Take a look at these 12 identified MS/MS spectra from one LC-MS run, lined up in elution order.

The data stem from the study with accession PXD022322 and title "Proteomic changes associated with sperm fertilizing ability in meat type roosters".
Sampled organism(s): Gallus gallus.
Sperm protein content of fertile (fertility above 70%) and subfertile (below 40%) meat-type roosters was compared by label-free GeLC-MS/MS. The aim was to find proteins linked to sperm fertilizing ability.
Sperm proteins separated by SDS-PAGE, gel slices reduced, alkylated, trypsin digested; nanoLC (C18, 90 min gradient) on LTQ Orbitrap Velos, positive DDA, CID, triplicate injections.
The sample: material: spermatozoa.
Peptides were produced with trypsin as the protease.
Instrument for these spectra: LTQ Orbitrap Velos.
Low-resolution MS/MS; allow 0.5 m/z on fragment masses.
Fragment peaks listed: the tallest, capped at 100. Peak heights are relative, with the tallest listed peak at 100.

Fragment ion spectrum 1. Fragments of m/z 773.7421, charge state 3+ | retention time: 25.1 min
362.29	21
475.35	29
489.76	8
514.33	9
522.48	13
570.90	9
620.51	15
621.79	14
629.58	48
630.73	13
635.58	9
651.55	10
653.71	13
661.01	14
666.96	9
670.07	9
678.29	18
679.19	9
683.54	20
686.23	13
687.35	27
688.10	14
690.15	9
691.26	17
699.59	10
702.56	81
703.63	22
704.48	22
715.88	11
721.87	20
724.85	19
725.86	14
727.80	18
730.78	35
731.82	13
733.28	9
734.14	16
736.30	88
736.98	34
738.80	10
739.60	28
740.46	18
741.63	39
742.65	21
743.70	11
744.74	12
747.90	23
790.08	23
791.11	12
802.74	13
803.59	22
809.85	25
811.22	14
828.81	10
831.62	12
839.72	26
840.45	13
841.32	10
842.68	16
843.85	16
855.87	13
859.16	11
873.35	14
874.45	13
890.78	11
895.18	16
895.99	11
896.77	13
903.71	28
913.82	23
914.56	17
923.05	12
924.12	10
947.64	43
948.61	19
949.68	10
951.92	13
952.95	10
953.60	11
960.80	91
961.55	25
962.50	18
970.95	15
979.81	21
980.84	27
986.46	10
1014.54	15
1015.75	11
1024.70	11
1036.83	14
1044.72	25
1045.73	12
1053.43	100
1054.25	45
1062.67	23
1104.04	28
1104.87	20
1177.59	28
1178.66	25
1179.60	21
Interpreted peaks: y20^2+ at 1053.43, y18^2+ at 960.80, y21^3+ at 736.30, y6 at 702.56, b12^2+ at 629.58, y9 at 947.64, b7 at 741.63, y4 at 475.35, y17^2+ at 903.71, y14^2+ at 739.60, y11 at 1177.59, y16^2+ at 839.72, y11 13C at 1178.66, y15^2+ at 790.08, y10 at 1062.67, y7 at 803.59, y6 13C at 703.63, y3 at 362.29, b19^2+ at 979.81, b7 13C at 742.65, y9 13C at 948.61, b8 at 842.68, b20^2+ at 1036.83, y12^2+ or b19^3+ at 653.71, b18^2+ at 923.05, y19^2+ at 1024.70, b5 at 514.33
Sequence: ITGKNQVTATKDDGSTQVINTK
Confidence: high
Molecular formula: C96H167N29O37
Precursor error: -1.4 ppm
Order not fixed by the main ion series: A9-K11, G14-S15, Q17-V18, T21-K22

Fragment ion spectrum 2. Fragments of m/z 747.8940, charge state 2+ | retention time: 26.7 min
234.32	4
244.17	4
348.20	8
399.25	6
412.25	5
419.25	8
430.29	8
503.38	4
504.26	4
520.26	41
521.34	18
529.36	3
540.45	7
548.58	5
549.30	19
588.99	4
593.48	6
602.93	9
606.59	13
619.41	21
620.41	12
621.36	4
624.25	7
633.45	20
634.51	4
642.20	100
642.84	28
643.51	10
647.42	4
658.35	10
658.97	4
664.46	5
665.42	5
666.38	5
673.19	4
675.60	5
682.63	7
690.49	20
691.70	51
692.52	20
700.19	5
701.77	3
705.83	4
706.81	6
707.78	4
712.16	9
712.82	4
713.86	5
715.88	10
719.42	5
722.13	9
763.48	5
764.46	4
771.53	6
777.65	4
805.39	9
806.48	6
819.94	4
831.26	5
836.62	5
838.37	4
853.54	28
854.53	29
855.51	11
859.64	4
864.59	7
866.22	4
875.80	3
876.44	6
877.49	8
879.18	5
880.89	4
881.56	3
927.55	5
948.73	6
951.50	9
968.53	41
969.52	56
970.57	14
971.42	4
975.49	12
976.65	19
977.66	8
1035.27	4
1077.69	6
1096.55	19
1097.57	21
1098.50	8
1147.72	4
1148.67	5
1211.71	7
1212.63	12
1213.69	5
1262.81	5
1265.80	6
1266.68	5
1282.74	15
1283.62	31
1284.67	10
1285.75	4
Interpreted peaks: b6 or y12^2+ at 642.20, y13^2+ at 691.70, y9 at 968.53, y5 at 520.26, y8 at 853.54, y6 at 619.41, y7 at 690.49, y10 at 1096.55, y5 13C at 521.34, y12 at 1282.74, y11^2+ at 606.59, b9 at 975.49, y9-17 at 951.50, b7 at 805.39, y3 at 348.20, y4 at 419.25, b6-18 at 624.25, y11 at 1211.71, b8 at 876.44, b7 13C at 806.48, b4 at 399.25, b11 at 1147.72, y2 at 234.32, y5-17 at 503.38
Sequence: IVADKDYAVTANSK
Confidence: high
Molecular formula: C65H107N17O23
Precursor error: +0.6 ppm
Organism: Gallus gallus
Order not fixed by the main ion series: S13-K14

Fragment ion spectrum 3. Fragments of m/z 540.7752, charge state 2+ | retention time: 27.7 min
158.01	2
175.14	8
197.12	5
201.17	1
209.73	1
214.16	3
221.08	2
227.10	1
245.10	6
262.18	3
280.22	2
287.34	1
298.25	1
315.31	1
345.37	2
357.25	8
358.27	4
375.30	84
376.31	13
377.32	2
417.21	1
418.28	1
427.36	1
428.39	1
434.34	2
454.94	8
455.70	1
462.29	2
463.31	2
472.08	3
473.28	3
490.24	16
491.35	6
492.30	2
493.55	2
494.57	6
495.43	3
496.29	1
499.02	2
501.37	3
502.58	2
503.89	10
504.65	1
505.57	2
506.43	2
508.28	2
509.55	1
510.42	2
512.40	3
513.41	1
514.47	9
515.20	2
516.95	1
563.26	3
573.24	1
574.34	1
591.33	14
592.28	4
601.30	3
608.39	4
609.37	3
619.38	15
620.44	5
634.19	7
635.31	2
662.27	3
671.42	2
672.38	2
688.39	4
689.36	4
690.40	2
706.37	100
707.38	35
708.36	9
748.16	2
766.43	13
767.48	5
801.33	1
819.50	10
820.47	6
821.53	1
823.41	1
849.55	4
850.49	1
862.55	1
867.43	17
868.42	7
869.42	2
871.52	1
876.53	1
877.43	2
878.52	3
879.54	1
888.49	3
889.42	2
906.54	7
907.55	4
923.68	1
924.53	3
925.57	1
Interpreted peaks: b6 at 706.37, y3 at 375.30, b6 13C at 707.38, y7 at 867.43, y4 at 490.24, y5 at 619.38, b5 at 591.33, y6 at 766.43, y3 13C at 376.31, b7 at 819.50, y1 at 175.14, y3-18 at 357.25, y7 13C at 868.42, b8 at 906.54, b7 13C at 820.47, y4 13C at 491.35, y6 13C at 767.48, b2-17 at 197.12, y5 13C at 620.44, b8 13C at 907.55, y7-18 at 849.55, b5 13C at 592.28, b6-17 at 689.36, b6-18 at 688.39, b8-18 at 888.49, y2 at 262.18, b2 at 214.16, y8^2+ at 512.40, y5-18 at 601.30, a8 at 878.52, b4 at 462.29, b6-17 13C at 690.40
Sequence: GRTFEDISR
Confidence: high
Molecular formula: C45H73N15O16
Precursor error: -0.1 ppm
Order not fixed by the main ion series: none

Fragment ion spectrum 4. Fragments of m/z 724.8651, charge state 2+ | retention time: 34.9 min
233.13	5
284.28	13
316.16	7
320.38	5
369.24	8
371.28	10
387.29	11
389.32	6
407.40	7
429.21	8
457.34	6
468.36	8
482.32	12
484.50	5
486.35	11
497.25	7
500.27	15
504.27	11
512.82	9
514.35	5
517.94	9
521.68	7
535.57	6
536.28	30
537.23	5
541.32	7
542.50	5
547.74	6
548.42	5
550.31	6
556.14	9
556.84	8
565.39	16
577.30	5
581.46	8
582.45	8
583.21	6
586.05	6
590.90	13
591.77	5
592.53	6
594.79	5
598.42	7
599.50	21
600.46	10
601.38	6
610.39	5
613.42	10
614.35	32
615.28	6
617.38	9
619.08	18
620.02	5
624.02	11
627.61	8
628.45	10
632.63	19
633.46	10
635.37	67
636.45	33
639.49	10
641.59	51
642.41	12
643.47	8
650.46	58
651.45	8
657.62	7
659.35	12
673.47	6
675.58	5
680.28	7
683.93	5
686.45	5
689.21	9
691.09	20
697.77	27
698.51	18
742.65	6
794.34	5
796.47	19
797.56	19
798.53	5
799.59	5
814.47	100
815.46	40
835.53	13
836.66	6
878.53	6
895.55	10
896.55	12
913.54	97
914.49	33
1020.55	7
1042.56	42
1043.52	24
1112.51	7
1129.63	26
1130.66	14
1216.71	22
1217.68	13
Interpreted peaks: b8 at 814.47, b9 at 913.54, y6 at 635.37, b10 at 1042.56, b8 13C at 815.46, b9 13C at 914.49, y6 13C at 636.45, b6 at 614.35, y5 at 536.28, b11 at 1129.63, b10 13C at 1043.52, b12 at 1216.71, b8-18 at 796.47, y8 at 835.53, b12 13C at 1217.68, b9-17 at 896.55, b5 at 486.35, y12^2+ at 639.49, b9-18 at 895.55, y6-18 at 617.38, b5-18 at 468.36, b4 at 429.21, y10 at 1020.55, y4 at 407.40, b11-17 at 1112.51, b6 13C at 615.28, y4-18 at 389.32, y8 13C at 836.66, y2 at 233.13, y5 13C at 537.23, y3 at 320.38
Sequence: GNEKGQTVVESSTL
Confidence: high
Molecular formula: C59H101N17O25
Precursor error: +0.1 ppm
Organism: Gallus gallus
Order not fixed by the main ion series: G1-N2, E3-K4, T7-V8, T13-L14

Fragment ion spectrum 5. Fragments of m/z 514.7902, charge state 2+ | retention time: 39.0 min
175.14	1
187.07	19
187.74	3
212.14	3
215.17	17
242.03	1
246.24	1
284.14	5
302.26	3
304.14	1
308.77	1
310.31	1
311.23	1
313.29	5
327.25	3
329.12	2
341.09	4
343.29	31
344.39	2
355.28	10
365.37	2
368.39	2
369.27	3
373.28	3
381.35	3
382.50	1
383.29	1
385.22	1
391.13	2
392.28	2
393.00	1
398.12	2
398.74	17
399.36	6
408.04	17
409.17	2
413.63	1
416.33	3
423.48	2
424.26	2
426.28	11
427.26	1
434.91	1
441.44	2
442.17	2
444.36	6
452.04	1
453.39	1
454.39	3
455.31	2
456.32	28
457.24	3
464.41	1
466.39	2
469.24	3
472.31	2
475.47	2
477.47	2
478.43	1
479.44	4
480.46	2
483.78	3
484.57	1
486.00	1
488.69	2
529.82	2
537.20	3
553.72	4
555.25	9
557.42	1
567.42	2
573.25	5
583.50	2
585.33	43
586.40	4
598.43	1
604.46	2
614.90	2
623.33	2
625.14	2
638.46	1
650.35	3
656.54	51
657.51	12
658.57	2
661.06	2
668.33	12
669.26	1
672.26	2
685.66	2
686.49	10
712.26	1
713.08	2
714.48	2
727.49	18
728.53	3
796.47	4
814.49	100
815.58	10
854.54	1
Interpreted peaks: y8 at 814.49, y6 at 656.54, y5 at 585.33, y3 at 343.29, y4 at 456.32, a2 at 187.07, y7 at 727.49, y8^2+ at 408.04, y8-18^2+ at 398.74, b2 at 215.17, y6 13C at 657.51, b7-18 at 668.33, b5-18 at 426.28, b7 at 686.49, b4-18 at 355.28, y8 13C at 815.58, b6-18 at 555.25, b5 at 444.36, b6 at 573.25, y5 13C at 586.40, y8-18 at 796.47, y4 13C at 457.24, a5 at 416.33, b4 at 373.28, b3 at 302.26, y7 13C at 728.53, b5-18 13C at 427.26, b7-18 13C at 669.26
Sequence: TLSAAELPAR
Confidence: high
Molecular formula: C44H77N13O15
Precursor error: -0.4 ppm
Organism: Gallus gallus
Order not fixed by the main ion series: T1-L2, P8-R10

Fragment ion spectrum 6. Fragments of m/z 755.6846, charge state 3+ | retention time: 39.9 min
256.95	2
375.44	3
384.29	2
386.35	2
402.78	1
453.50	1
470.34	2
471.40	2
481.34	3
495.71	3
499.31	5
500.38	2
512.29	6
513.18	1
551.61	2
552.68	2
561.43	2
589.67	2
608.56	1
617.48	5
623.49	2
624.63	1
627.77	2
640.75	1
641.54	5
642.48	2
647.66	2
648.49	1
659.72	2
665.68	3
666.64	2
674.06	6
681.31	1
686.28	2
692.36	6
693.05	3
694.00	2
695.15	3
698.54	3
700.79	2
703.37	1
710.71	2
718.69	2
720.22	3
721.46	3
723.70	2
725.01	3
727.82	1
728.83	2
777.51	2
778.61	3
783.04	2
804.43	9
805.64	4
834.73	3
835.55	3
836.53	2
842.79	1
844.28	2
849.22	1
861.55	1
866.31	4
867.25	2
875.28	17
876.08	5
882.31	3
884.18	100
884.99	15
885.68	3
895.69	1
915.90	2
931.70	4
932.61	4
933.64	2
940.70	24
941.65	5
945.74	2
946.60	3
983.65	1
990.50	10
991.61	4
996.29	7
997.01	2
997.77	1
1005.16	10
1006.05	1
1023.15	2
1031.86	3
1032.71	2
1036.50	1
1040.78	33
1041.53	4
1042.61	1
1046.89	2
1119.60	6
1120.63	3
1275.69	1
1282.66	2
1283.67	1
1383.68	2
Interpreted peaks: y15^2+ at 884.18, y18^2+ at 1040.78, y16^2+ at 940.70, y15-18^2+ or y15-17^2+ at 875.28, y8 at 990.50, y17^2+ at 1005.16, y6 at 804.43, y9 at 1119.60, y4 at 512.29, b5 at 499.31, y8 13C at 991.61, y14^2+ at 835.55, y13^2+ at 778.61, y9 13C at 1120.63, b5-18 at 481.34, b9 at 882.31, y10 at 1282.66, b5 13C at 500.38, y4 13C at 513.18, y10 13C at 1283.67
Sequence: GKAELPNGDTYEGEYEHSLR
Confidence: high
Molecular formula: C97H145N27O36
Precursor error: -1.1 ppm
Organism: Gallus gallus
Order not fixed by the main ion series: G1-K2, G8-D9, G13-E14, Y15-E16, H17-R20

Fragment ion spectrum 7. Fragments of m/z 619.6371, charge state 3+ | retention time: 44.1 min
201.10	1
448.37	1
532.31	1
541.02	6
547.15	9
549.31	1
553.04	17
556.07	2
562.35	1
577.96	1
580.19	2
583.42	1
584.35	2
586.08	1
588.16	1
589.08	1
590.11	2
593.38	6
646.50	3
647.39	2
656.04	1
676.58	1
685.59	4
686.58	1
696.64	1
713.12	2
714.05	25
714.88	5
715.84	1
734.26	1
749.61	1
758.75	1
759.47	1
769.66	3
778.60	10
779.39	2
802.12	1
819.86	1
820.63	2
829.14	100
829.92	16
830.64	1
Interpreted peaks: y14^2+ at 829.14, y12^2+ at 714.05, y14^3+ at 553.04, y13^2+ at 778.60, y4 or y14-18^3+ at 547.15, y11^2+ at 685.59, y5 at 646.50, y5 13C at 647.39
Sequence: TVTEGEC(cam)PSHLVVLC(cam)R
Confidence: high
Molecular formula: C77H129N23O26S2
Precursor error: -1.4 ppm
Organism: Gallus gallus
Order not fixed by the main ion series: T1-V2, E6-L11, V12-R16

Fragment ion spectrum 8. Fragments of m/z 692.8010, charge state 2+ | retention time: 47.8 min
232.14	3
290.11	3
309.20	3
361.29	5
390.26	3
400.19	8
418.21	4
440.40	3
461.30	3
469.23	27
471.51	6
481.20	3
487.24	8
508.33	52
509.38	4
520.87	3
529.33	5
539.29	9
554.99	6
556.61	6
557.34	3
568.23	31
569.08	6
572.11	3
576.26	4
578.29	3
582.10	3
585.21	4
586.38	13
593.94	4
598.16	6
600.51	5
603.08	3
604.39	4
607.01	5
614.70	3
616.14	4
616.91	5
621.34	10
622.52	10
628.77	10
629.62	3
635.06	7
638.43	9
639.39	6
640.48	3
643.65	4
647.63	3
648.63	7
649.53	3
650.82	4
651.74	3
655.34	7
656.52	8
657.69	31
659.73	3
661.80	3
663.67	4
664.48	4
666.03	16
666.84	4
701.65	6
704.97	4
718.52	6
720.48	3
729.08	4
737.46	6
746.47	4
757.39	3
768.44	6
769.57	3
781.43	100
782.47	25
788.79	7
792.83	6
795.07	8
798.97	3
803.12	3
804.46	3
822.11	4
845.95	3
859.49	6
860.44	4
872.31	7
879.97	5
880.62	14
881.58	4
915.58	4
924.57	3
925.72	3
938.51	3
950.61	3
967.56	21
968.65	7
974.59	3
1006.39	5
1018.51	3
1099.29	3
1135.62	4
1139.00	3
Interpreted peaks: y6 at 781.43, y4 at 508.33, y6 13C at 782.47, y8 at 967.56, y7 at 880.62, b5-18 at 586.38, y10^2+ at 628.77, y5 at 621.34, y9-18^2+ at 539.29, b3-18 at 400.19, b4-18 at 487.24, y8 13C at 968.65, b7-18 at 859.49, y3 at 361.29, y4 13C at 509.38, y7 13C at 881.58, b3 at 418.21, y2 at 232.14, a3 at 390.26, b2 at 290.11
Sequence: EC(cam)QSVC(cam)IFEGR
Confidence: high
Molecular formula: C56H89N17O20S2
Precursor error: -2.7 ppm
Order not fixed by the main ion series: G10-R11

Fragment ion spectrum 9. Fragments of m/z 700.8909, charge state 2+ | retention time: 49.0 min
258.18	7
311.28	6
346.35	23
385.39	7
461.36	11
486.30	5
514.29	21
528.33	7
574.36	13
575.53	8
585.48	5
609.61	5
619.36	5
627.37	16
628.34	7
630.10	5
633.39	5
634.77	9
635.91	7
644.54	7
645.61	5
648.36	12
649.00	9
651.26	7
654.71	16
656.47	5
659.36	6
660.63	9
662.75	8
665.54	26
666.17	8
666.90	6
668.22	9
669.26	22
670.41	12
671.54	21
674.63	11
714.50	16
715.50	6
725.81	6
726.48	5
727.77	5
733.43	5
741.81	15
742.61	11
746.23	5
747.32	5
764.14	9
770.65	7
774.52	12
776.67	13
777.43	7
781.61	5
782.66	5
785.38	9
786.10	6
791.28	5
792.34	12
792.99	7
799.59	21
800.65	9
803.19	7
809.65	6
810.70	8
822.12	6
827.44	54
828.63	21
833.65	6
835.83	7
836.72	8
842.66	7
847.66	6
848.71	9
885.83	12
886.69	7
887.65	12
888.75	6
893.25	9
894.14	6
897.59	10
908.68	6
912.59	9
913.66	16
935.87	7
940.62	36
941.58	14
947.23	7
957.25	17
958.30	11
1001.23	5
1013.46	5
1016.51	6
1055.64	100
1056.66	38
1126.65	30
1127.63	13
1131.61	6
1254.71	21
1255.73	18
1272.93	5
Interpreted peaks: b9 at 1055.64, b7 at 827.44, b9 13C at 1056.66, b8 at 940.62, b10 at 1126.65, y3 at 346.35, b11 at 1254.71, b7 13C at 828.63, b4 at 514.29, b11 13C at 1255.73, b5 at 627.37, b6 at 714.50, b8 13C at 941.58, b10 13C at 1127.63, y5 at 574.36, y7 at 774.52, y8 at 887.65, y4 at 461.36, a8 at 912.59, b5 13C at 628.34, b3 at 385.39, y2-17 at 258.18, b6 13C at 715.50, y9 at 1016.51, y8 13C at 888.75, y10 at 1131.61, a4 at 486.30
Sequence: LRDELSILDAQK
Confidence: high
Molecular formula: C60H105N17O21
Precursor error: +0.1 ppm
Organism: Gallus gallus
Order not fixed by the main ion series: L1-R2

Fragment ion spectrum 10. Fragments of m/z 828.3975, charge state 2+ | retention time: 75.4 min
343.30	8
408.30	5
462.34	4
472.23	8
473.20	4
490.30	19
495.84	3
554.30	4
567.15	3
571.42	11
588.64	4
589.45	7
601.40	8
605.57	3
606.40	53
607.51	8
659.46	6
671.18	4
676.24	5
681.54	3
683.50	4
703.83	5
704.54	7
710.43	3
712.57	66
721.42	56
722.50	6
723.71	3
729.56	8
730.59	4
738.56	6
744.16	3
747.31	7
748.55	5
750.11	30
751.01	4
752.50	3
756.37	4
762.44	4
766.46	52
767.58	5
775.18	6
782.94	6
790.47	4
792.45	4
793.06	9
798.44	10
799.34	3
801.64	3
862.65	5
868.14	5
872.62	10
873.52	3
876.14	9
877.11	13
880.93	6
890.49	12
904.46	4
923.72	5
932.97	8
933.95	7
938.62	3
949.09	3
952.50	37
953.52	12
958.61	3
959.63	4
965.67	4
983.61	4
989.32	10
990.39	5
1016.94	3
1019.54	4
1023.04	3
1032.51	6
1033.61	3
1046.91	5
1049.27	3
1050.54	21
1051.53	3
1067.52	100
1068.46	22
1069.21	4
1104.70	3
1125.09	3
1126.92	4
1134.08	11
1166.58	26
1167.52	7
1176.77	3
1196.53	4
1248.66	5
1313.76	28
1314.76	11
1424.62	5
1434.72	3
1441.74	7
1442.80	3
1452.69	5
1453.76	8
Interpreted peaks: b10 at 952.50, b12 at 1166.58, y4 at 490.30, b10 13C at 953.52, y9 at 989.32, y4-18 at 472.23, b12 13C at 1167.52, y9 13C at 990.39
Sequence: SGSNLAHSTPVDMPSR
Confidence: fairly high
Molecular formula: C67H110N22O25S
Precursor error: +4.3 ppm
Organism: Gallus gallus
Order not fixed by the main ion series: S1-H7, S8-P10, V11-D12, M13-R16

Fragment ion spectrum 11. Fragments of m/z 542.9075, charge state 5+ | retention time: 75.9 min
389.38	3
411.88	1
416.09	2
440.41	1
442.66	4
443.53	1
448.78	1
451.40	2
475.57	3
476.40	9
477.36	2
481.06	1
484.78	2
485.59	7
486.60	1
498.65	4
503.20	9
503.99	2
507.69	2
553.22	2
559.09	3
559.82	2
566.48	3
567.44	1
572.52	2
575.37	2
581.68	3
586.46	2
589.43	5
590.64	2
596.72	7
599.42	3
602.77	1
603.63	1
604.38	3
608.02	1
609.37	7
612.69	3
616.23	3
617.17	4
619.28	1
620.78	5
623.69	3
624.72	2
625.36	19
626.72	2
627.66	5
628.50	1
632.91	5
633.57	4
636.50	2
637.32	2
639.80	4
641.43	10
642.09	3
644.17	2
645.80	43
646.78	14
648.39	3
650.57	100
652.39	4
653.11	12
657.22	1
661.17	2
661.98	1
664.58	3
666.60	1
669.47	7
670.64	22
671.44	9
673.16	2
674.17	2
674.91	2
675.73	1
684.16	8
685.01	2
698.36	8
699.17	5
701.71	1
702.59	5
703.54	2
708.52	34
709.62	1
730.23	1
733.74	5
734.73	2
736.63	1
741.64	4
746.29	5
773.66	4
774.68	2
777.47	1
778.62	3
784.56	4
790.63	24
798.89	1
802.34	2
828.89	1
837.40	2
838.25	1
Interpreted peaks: y17^3+ at 645.80, b19^3+ at 708.52, b18^3+ at 670.64, y4 at 476.40, y19^3+ at 698.36, y6 at 702.59, y5 at 589.43, y7 at 773.66, y4 13C at 477.36, y6 13C at 703.54, y7 13C at 774.68
Sequence: ITKFESAFLAHVLSQHQALLSTIR
Confidence: high
Molecular formula: C124H200N34O34
Precursor error: +1.7 ppm
Order not fixed by the main ion series: I1-E5, S6-A7, F8-Q17, S21-R24

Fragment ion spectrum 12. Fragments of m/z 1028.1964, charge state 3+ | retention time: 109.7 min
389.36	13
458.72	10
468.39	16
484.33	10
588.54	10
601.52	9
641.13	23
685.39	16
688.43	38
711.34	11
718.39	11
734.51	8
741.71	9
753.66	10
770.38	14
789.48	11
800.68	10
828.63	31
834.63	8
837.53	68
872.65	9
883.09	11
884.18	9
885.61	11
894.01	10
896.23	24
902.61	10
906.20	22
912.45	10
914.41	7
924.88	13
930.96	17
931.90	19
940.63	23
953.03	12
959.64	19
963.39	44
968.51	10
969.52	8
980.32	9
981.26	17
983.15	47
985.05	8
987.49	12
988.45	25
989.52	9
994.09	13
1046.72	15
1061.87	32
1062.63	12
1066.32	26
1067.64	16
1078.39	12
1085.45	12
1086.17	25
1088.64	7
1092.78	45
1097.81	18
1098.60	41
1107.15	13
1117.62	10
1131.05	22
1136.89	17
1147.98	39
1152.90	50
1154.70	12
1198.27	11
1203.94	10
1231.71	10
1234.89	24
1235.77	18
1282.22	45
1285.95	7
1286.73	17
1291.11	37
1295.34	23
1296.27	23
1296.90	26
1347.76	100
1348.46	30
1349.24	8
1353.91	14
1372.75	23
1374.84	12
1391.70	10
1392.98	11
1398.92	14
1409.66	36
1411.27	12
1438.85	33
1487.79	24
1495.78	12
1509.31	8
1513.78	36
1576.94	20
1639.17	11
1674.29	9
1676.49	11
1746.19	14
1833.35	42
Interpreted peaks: b26^2+ at 1347.76, y16^2+ at 837.53, b25-18^2+ at 1282.22, b22^2+ at 1147.98, y6 at 688.43, b25^2+ at 1291.11, y28^2+ at 1513.78, b13 at 1409.66, y24^2+ at 1296.27, y15 at 1576.94, y9 at 959.64, y20^2+ at 1067.64, y10 at 1046.72, y3 at 389.36, y19^2+ at 994.09, b23^2+ at 1198.27, b7-17 at 718.39, y7 at 789.48, b13-18 at 1391.70, y17^2+ at 894.01, y8 at 902.61, y11 at 1117.62, y4-18 at 484.33, y23^2+ at 1231.71, y5 at 601.52, y19-18^2+ at 985.05
Sequence: GTYGIENDVFLSLPC(cam)VLSASGLTSVINQK
Confidence: high
Molecular formula: C136H220N34O45S
Precursor error: -0.6 ppm
Organism: Gallus gallus
Order not fixed by the main ion series: T2-I5, N7-V9, L11-S12, C15-S18, N27-K29